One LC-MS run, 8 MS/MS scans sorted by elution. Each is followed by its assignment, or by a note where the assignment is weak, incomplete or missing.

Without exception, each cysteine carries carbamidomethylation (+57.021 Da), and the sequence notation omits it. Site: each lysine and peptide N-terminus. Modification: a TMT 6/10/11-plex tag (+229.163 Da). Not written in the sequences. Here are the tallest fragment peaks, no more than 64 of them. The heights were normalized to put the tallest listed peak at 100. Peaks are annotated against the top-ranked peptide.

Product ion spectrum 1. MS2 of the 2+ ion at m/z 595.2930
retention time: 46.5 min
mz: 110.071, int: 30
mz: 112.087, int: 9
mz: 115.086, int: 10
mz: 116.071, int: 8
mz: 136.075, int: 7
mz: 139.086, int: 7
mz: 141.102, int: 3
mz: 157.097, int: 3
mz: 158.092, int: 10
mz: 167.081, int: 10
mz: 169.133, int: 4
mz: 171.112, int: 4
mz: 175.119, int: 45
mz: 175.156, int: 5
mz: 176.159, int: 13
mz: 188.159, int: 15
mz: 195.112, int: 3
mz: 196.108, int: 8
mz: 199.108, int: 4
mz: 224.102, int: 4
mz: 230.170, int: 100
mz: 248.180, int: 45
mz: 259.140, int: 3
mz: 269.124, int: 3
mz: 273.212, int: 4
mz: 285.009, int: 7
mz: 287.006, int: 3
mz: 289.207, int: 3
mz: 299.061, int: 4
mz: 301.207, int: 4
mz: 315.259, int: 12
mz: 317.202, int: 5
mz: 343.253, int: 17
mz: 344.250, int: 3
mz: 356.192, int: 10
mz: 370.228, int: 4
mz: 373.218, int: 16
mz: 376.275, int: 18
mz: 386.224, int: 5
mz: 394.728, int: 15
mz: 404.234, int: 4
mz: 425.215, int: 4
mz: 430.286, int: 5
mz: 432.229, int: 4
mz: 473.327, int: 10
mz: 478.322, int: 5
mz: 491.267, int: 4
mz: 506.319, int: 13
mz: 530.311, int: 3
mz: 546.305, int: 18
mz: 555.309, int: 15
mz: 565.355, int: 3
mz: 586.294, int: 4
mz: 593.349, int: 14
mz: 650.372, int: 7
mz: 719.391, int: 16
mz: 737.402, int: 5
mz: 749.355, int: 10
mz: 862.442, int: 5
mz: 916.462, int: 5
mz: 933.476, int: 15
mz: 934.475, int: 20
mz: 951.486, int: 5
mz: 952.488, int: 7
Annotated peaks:
- y1, 175.119
- y3, 373.218
- b1, 343.253
- b2, 506.319
- b3, 593.349
- b4, 650.372
- y1-NH3, 158.092
- y2-NH3, 259.140
- y3-NH3, 356.192
- y7-H3PO4, 749.355
- b5-H3PO4, 719.391
- a1, 315.259
- a2, 478.322
- a3, 565.355
- parent-H3PO4++, 546.305
- parent-H2O++, 586.294
- Imm-R-NH3, 112.087
- Imm-Y, 136.075
- whole tag, 230.170
Top candidate: LYSGS[+79.9663]PTR - firm
Error: -2.4 ppm
Backbone bonds with an ion: 6 of 7
Order not shown by the fragments: P6-T7

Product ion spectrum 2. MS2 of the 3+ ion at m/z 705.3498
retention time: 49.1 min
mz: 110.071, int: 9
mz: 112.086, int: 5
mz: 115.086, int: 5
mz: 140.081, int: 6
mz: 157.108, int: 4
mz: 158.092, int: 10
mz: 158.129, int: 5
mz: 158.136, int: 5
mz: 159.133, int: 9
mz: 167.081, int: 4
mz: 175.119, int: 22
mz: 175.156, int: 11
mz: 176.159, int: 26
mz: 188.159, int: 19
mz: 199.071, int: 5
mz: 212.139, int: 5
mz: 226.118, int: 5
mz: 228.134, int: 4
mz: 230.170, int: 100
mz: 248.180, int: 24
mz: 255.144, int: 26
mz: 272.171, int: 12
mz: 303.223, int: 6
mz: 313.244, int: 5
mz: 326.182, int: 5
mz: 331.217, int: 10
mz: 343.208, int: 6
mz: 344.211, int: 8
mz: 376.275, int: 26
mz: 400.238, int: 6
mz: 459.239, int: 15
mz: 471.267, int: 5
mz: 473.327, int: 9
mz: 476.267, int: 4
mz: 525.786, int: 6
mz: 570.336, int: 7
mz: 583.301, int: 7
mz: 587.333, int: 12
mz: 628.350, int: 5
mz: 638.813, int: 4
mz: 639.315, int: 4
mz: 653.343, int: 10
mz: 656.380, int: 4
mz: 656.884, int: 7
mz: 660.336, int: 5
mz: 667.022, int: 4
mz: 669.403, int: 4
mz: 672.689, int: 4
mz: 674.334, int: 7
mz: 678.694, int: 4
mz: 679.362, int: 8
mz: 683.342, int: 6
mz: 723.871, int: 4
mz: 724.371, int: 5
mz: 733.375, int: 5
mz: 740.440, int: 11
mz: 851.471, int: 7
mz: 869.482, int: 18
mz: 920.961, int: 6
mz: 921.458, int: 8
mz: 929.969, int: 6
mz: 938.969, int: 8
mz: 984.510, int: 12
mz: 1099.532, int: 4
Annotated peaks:
- y1, 175.119
- y2, 272.171
- y3, 343.208
- y4, 471.267
- y5, 570.336
- y6, 669.403
- y7, 740.440
- y8, 869.482
- y9, 984.510
- y10, 1099.532
- b1, 331.217
- y1-H2O, 157.108
- y1-NH3, 158.092
- y2-NH3, 255.144
- y3-NH3, 326.182
- y8-H2O, 851.471
- b2-H3PO4, 400.238
- b7-H3PO4++, 638.813
- b8-H3PO4++, 674.334
- b9-H3PO4++, 723.871
- a1, 303.223
- parent-H3PO4+++, 672.689
- Imm-R-NH3, 112.086
- whole tag, 230.170
- b7-H3PO4++ 13C, 639.315
- b9-H3PO4++ 13C, 724.371
Top candidate: TS[+79.9663]CKDDEAVVQAPR - good
Error: -0.2 ppm
Backbone bonds with an ion: 11 of 13
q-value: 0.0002
Order not shown by the fragments: S2-K4

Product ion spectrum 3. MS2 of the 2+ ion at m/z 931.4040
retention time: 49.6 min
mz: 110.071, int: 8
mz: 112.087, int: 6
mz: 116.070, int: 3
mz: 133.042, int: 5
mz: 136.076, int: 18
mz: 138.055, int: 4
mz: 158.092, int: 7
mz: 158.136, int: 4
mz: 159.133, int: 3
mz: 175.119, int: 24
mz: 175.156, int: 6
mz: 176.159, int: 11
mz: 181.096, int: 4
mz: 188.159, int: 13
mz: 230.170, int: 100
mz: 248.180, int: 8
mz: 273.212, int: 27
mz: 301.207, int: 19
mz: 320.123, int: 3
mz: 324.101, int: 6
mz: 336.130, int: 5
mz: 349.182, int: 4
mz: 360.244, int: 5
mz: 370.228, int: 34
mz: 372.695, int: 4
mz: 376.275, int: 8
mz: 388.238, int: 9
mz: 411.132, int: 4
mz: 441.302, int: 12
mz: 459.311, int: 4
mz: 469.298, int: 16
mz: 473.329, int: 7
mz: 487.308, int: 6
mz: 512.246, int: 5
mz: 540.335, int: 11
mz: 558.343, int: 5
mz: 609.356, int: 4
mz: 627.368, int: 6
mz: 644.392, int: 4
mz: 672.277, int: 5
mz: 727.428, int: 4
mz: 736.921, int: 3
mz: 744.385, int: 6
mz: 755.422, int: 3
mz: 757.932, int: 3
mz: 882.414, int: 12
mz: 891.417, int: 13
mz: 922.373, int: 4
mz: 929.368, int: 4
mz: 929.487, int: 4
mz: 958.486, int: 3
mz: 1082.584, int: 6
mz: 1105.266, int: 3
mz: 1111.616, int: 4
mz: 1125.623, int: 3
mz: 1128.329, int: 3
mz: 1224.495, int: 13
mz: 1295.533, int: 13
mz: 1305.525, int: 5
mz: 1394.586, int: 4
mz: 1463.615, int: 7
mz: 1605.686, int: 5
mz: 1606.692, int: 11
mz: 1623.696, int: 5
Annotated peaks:
- y1, 175.119
- y3, 349.182
- y4, 512.246
- y5, 672.277
- y7, 922.373
- y10, 1224.495
- y11, 1295.533
- b1, 301.207
- y1-NH3, 158.092
- y13-H3PO4, 1463.615
- b2-H3PO4, 370.228
- b3-H3PO4, 469.298
- b4-H3PO4, 540.335
- b5-H3PO4, 627.368
- b6-H3PO4, 755.422
- b8-H3PO4, 929.487
- a1, 273.212
- parent-H3PO4++, 882.414
- internal-YC, 324.101
- internal-SYC, 411.132
- Imm-R-NH3, 112.087
- Imm-C(cam), 133.042
- Imm-Y, 136.076
- whole tag, 230.170
Top candidate: AS[+79.9663]VASQSSYCYSSR - good
Error: +1.0 ppm
Backbone bonds with an ion: 8 of 13
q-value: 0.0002
Order not shown by the fragments: S2-V3, S5-S7, S8-Y9

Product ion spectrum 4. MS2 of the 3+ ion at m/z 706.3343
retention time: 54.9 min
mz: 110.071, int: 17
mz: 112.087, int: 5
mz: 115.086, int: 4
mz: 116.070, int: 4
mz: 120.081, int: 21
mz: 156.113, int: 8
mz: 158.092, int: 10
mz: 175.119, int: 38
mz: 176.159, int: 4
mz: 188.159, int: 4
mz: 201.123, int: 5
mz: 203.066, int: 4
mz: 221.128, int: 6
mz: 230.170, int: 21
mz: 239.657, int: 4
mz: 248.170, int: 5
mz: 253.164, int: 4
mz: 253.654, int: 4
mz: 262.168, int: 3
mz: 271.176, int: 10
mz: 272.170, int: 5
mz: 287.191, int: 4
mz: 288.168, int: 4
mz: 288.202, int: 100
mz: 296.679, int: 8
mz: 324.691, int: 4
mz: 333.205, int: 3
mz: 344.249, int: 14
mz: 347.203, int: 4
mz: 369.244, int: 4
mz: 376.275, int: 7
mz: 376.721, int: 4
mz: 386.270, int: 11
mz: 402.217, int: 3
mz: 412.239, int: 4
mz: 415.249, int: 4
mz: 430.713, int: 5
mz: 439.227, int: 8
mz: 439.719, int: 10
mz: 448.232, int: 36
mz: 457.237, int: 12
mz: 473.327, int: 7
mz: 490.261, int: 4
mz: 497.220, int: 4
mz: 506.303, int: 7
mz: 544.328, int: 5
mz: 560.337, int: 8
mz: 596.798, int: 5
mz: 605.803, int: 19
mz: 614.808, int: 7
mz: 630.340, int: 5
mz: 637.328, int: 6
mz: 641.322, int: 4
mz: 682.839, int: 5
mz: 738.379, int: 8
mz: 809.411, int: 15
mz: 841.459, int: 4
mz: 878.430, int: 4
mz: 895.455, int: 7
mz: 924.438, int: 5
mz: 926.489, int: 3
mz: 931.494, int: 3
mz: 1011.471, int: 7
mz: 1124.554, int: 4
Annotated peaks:
- y1, 175.119
- y2, 288.202
- y4, 490.261
- y5, 637.328
- y6, 738.379
- y7, 809.411
- y8, 924.438
- y9, 1011.471
- y10, 1124.554
- b1, 386.270
- b2++, 262.168
- b6++, 497.220
- y1-NH3, 158.092
- y2-NH3, 271.176
- b2-NH3, 506.303
- b2-H2O++, 253.164
- b2-NH3++, 253.654
- b3-H3PO4++, 296.679
- b4-H3PO4++, 347.203
- b6-H3PO4, 895.455
- b6-H3PO4++, 448.232
- b9-H3PO4++, 605.803
- b10-H3PO4++, 641.322
- internal-LS, 201.123
- internal-SD, 203.066
- Imm-H, 110.071
- Imm-R-NH3, 112.087
- Imm-F, 120.081
- whole tag, 230.170
Top candidate: RHS[+79.9663]TSDLSDATFSDIR - good; else RHST[+79.9663]SDLSDATFSDIR - speculative
The doubt is over which residue is modified.
Error: +1.0 ppm
Backbone bonds with an ion: 11 of 15
Order not shown by the fragments: S3-D6, S13-D14

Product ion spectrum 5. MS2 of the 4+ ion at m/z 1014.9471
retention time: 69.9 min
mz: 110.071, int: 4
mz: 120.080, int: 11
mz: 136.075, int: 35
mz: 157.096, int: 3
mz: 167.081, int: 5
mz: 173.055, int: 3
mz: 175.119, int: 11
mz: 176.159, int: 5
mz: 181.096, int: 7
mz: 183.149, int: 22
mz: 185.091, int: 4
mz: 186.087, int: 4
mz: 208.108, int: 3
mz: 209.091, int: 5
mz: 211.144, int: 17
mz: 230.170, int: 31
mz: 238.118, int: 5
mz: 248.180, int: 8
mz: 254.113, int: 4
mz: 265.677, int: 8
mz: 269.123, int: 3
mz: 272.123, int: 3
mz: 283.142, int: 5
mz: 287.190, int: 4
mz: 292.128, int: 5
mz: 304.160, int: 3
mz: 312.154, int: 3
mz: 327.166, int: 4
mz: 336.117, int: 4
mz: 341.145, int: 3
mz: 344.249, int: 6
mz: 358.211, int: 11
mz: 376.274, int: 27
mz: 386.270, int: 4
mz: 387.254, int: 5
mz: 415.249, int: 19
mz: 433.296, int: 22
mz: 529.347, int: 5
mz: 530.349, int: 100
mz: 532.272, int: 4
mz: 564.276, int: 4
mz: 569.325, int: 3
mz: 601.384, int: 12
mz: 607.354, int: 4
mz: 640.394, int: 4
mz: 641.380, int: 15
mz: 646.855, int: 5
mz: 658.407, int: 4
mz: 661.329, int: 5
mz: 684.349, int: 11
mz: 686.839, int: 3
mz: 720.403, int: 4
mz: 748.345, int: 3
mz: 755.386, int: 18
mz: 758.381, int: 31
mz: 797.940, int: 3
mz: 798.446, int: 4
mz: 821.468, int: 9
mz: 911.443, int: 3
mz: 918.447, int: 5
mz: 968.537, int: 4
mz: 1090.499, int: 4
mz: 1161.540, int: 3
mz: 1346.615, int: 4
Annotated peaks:
- y1, 376.274
- y2, 433.296
- y3, 530.349
- y3++, 265.677
- y4, 658.407
- y5, 821.468
- y6, 968.537
- b1, 386.270
- y4-H2O, 640.394
- y4-NH3, 641.380
- b10-H3PO4++, 646.855
- b10-H2O++, 686.839
- internal-DG, 173.055
- internal-PL-CO, 183.149
- internal-NA, 186.087
- internal-PL, 211.144
- internal-YQ, 292.128
- internal-PLF, 358.211
- Imm-H, 110.071
- Imm-F, 120.080
- Imm-Y, 136.075
- whole tag, 230.170
Top candidate: RHGSSRS[+79.9663]VVDM[+15.9949]DLDDT[+79.9663]DDGDDNAPLFYQPGK - speculative; else RHGSS[+79.9663]RSVVDM[+15.9949]DLDDT[+79.9663]DDGDDNAPLFYQPGK - speculative; else RHGS[+79.9663]SRSVVDM[+15.9949]DLDDT[+79.9663]DDGDDNAPLFYQPGK - speculative; else RHGSS[+79.9663]RS[+79.9663]VVDM[+15.9949]DLDDTDDGDDNAPLFYQPGK - speculative
The doubt is over which residue is modified.

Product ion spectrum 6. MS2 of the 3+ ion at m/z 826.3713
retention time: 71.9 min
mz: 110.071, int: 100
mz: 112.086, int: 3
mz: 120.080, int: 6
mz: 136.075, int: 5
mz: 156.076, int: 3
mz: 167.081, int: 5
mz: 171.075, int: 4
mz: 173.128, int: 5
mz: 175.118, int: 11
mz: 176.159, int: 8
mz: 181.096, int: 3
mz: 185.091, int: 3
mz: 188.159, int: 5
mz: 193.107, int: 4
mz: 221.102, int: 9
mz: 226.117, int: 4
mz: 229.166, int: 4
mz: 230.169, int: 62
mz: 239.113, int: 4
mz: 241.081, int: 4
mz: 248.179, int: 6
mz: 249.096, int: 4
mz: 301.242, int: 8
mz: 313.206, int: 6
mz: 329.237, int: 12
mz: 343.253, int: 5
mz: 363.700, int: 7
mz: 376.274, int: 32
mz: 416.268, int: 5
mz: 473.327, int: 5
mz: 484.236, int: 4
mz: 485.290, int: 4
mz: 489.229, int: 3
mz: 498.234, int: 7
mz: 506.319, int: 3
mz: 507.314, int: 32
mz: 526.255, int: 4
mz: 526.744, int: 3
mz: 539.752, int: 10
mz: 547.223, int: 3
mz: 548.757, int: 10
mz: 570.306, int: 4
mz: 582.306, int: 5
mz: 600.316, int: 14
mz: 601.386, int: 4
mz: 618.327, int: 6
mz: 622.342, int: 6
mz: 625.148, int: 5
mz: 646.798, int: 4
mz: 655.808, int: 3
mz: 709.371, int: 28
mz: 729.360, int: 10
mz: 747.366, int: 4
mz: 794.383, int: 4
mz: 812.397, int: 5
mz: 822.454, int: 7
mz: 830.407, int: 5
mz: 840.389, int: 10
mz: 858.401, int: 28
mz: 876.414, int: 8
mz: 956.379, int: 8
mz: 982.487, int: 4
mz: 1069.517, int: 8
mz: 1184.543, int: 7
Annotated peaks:
- y1, 376.274
- y2, 507.314
- y3, 622.342
- y4, 709.371
- y5, 822.454
- y6, 982.487
- y7, 1069.517
- y8, 1184.543
- b1, 329.237
- b2, 416.268
- b6, 956.379
- b7++, 547.223
- y7-H2O++, 526.255
- y7-NH3++, 526.744
- b3-H3PO4, 485.290
- b4-H3PO4, 600.316
- b5-H3PO4, 729.360
- b6-H3PO4, 858.401
- b7-H3PO4++, 498.234
- b8-H3PO4++, 548.757
- b10-H3PO4++, 655.808
- a1, 301.242
- internal-HT-H2O, 221.102
- internal-HT, 239.113
- Imm-H, 110.071
- whole tag, 230.169
Top candidate: VSS[+79.9663]DEEHTVDSCISDMK - good
Error: +0.6 ppm
Backbone bonds with an ion: 12 of 16
Order not shown by the fragments: S3-E6, T8-V9

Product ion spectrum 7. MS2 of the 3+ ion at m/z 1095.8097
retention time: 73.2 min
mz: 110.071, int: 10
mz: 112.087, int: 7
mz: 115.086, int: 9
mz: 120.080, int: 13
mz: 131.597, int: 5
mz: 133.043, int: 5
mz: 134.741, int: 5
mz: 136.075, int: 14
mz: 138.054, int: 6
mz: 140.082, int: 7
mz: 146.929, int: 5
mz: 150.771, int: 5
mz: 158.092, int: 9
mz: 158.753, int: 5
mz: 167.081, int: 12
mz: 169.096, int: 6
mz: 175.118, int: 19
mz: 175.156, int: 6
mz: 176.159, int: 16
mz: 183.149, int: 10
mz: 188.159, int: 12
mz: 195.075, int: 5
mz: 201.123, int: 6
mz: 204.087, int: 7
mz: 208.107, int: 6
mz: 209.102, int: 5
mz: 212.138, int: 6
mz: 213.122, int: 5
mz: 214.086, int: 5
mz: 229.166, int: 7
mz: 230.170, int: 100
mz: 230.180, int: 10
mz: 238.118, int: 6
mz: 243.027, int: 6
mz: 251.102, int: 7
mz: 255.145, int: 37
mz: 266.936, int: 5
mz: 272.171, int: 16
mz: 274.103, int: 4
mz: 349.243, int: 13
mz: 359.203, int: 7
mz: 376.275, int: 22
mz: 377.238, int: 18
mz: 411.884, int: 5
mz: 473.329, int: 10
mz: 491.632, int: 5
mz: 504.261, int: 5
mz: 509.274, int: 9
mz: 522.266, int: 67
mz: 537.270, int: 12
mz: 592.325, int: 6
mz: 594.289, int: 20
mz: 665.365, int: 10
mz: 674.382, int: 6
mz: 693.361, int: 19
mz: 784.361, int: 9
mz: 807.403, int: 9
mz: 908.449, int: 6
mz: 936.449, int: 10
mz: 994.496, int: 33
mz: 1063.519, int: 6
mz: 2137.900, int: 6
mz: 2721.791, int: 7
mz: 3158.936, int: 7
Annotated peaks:
- y1, 175.118
- y2, 272.171
- y3, 359.203
- y4, 522.266
- y6, 784.361
- y8, 994.496
- b1, 377.238
- b2, 537.270
- b3, 594.289
- b4, 693.361
- b5, 807.403
- b6, 936.449
- y1-NH3, 158.092
- y2-NH3, 255.145
- y4-H2O, 504.261
- y9-H3PO4, 1063.519
- a1, 349.243
- a2, 509.274
- a4, 665.365
- a6, 908.449
- internal-YS, 251.102
- Imm-R-NH3, 112.087
- Imm-F, 120.080
- Imm-C(cam), 133.043
- Imm-Y, 136.075
- whole tag, 230.170
Top candidate: FCGVNETENEDNTNRDS[+79.9663]PIFDYSPR - good; else FCGVNET[+79.9663]ENEDNTNRDSPIFDYSPR - speculative
The doubt is over which residue is modified.
Error: +4.6 ppm
Backbone bonds with an ion: 12 of 24
Order not shown by the fragments: T7-S17, P18-I19, F20-D21

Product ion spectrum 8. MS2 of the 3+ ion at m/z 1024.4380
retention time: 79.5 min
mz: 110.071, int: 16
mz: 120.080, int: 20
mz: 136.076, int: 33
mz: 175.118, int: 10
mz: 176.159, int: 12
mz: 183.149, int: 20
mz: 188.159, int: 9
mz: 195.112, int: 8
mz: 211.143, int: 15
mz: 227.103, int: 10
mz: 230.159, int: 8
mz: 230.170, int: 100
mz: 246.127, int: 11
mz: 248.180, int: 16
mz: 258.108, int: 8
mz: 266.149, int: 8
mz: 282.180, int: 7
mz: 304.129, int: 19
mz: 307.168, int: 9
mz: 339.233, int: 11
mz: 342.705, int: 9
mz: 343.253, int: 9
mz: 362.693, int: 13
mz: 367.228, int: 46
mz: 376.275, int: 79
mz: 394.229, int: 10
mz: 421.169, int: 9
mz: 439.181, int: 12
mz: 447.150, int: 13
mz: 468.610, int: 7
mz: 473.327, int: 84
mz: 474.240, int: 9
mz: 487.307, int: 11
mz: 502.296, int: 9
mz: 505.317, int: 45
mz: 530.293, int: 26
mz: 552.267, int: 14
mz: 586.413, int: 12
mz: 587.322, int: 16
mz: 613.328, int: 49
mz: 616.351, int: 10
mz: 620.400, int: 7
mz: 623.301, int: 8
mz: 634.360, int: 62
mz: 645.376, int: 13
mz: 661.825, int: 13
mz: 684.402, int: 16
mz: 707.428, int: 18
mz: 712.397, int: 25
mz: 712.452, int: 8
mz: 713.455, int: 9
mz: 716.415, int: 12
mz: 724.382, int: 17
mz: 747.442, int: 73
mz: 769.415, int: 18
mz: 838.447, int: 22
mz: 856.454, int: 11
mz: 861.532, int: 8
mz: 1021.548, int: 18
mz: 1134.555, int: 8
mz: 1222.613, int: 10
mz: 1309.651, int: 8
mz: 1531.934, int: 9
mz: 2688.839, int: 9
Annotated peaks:
- y1, 376.275
- y2, 505.317
- y3, 634.360
- y4, 747.442
- y8, 1222.613
- y9, 1309.651
- b1, 367.228
- b2, 530.293
- y2-H2O, 487.307
- y3-H2O, 616.351
- b3-H3PO4, 613.328
- b3-H3PO4++, 307.168
- b4-H3PO4, 712.397
- b5-H3PO4, 769.415
- b6-H3PO4, 856.454
- a1, 339.233
- a2, 502.296
- Imm-H, 110.071
- Imm-F, 120.080
- Imm-Y, 136.076
- whole tag, 230.170
Top candidate: HYT[+79.9663]VGSYDS[+79.9663]FDTSSDCIIEEK - tentative; else HYT[+79.9663]VGSY[+79.9663]DSFDTSSDCIIEEK - speculative; else HYT[+79.9663]VGSYDSFDT[+79.9663]SSDCIIEEK - speculative; else HYTVGS[+79.9663]YDS[+79.9663]FDTSSDCIIEEK - speculative
The doubt is over which residue is modified.

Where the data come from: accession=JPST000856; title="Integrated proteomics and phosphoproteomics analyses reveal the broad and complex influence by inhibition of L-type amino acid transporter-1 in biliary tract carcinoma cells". Material from Homo sapiens was analysed. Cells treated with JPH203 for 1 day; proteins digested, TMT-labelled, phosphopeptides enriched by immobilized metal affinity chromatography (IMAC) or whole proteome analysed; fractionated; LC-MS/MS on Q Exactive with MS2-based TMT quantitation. Sample conditions: strain: KKU-100; material: biliary tract cancer cells; extract: IMAC phosphopeptide enrichment. Proteins were cut into peptides with trypsin. The instrument in this experiment was Q Exactive.